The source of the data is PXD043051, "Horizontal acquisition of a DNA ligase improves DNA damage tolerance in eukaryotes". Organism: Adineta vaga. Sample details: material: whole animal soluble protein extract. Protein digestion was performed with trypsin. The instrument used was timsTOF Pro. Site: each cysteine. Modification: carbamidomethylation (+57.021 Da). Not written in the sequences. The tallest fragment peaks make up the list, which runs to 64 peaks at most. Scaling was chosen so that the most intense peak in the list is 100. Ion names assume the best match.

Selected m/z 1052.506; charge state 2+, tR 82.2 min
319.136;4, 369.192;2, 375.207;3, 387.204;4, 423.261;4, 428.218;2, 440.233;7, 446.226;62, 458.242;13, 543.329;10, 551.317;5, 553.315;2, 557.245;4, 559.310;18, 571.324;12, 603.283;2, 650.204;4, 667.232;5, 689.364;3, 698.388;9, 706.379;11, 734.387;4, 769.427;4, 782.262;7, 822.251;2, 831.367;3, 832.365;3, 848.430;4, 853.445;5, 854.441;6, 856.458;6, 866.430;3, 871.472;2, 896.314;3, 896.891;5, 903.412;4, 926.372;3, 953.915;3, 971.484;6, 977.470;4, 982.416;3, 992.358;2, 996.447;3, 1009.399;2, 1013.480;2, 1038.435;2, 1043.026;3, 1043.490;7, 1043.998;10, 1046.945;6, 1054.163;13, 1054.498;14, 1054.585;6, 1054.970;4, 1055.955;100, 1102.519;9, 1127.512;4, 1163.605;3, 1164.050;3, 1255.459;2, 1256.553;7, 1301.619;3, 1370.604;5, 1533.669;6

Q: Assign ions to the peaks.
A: 446.226 y(4), 559.310 y(5) +L, 706.379 y(6) +F, 853.445 y(7) +F, 1013.480 y(8) +C, 1127.512 y(9) +N, 1256.553 y(10) +E, 1370.604 y(11) +N, 1533.669 y(12) +Y, 387.204 b(3) +IWS, 458.242 b(4) +A, 571.324 b(5) +I, 734.387 b(6) +Y, 848.430 b(7) +N, 977.470 b(8) +E, 428.218 y(4)-18, 689.364 y(6)-17, 996.447 y(8)-17, 369.192 b(3)-18, 440.233 b(4)-18, 553.315 b(5)-18, 543.329 a(5), 1043.490 precursor-18^2, 1043.998 precursor-17^2

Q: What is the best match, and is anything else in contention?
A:
1. IWSAIYNENCFFLPDSK | 99%

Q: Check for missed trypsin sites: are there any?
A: None present.